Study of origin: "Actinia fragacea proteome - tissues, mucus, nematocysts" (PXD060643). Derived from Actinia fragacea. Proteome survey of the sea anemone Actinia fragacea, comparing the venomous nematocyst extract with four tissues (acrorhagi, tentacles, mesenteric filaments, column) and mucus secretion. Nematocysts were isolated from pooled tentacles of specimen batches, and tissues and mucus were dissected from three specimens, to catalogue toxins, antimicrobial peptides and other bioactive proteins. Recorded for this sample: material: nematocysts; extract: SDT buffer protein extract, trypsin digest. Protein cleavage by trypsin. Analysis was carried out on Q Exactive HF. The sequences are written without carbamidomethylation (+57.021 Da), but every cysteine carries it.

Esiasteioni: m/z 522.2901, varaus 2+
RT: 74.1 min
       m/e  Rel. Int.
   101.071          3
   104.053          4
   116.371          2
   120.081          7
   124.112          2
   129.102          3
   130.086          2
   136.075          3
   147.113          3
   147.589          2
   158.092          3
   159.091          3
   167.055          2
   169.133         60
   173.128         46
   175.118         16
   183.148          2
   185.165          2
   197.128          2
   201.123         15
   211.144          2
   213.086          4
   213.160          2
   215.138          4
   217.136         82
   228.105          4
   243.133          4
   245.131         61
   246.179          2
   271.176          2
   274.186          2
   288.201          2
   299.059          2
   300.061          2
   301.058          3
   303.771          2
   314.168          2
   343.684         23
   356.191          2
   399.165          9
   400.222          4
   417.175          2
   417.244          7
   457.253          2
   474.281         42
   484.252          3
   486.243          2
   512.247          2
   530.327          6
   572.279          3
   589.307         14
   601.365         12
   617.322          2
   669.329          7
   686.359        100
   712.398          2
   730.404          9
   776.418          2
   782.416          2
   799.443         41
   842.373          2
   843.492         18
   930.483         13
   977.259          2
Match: LMLPDWLR
Confidence: 99%
Mods: none; Elemental formula: C49H78N12O11S; Theoretical neutral mass: 1042.5634 Da; Precursor error: +2.2 ppm; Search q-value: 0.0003; Neutral mass: 1042.566 Da; Order taken from the database: none
Ions assigned: 175.118 y1+ | 288.201 y2+ | 474.281 y3+ | 589.307 y4+ | 686.359 y5+ | 343.684 y5++ | 799.443 y6+ | 400.222 y6++ | 930.483 y7+ | 245.131 b2+ | 158.092 y1-NH3+ | 271.176 y2-NH3+ | 457.253 y3-NH3+ | 572.279 y4-NH3+ | 669.329 y5-NH3+ | 782.416 y6-NH3+ | 217.136 a2+ | 183.148 internal LP-CO | 211.144 internal LP | 213.086 internal PD | 399.165 internal PDW | 512.247 internal LPDW | 104.053 M immonium | 159.091 W immonium
Another precursor seems to contribute: TVLEALGNVK (2+), giving 147.113 y1+ | 201.123 b2+ | 246.179 y2+ | 417.244 y4+ | 530.327 y5+ | 601.365 y6+ | 730.404 y7+ | 843.492 y8+